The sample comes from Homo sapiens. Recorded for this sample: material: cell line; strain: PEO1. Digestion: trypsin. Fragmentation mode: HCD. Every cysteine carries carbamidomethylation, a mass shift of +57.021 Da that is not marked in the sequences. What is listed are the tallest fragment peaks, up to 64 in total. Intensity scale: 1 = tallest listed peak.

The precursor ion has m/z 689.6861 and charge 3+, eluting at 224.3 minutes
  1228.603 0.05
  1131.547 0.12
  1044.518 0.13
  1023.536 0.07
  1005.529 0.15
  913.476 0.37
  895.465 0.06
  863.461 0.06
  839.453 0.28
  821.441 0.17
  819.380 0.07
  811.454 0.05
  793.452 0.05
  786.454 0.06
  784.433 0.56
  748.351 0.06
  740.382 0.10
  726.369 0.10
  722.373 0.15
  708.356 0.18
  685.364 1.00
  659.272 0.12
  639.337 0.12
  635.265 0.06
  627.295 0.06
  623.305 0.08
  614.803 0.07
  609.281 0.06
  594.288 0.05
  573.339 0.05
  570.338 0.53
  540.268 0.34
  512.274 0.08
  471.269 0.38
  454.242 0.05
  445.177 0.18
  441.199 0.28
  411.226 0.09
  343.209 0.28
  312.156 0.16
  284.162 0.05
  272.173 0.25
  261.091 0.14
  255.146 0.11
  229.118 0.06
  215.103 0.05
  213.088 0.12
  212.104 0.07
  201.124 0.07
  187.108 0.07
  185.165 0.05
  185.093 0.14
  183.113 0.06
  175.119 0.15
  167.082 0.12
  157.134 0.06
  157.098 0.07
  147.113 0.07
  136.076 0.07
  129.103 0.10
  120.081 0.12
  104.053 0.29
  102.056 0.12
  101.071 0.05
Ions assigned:
175.119 y1
272.173 y2
343.209 y3
471.269 y4
570.338 y5
685.364 y6
784.433 y7
913.476 y8
1044.518 y9
1131.547 y10
1228.603 y11
614.803 y11++
312.156 b3
411.226 b4
540.268 b5
639.337 b6
726.369 b7
839.453 b8
1023.536 b10
255.146 y2-NH3
454.242 y4-NH3
895.465 y8-H2O
708.356 b7-H2O
821.441 b8-H2O
1005.529 b10-H2O
284.162 a3
512.274 a5
811.454 a8
157.098 PS-CO internal
167.082 PS-H2O internal
183.113 SL-H2O internal
185.093 PS internal
187.108 VS internal
201.124 SL internal
213.088 PD internal
215.103 DV internal
229.118 VE internal
261.091 ME internal
441.199 PDVE internal
445.177 PSME internal
659.272 PSMEVD internal
101.071 immonium Q
102.056 immonium E
104.053 immonium M
Best candidate: VPDVEVSLPSMEVDVQAPR (99%)
Modifications: none; Formula: C89H147N23O31S; Error: +0.5 ppm; Explained intensity: 85%; Bonds covered: 16 of 18; Protein match: Protein AHNAK2 (AHNAK2, Q8IVF2); Stretches of unproven order: V1-D3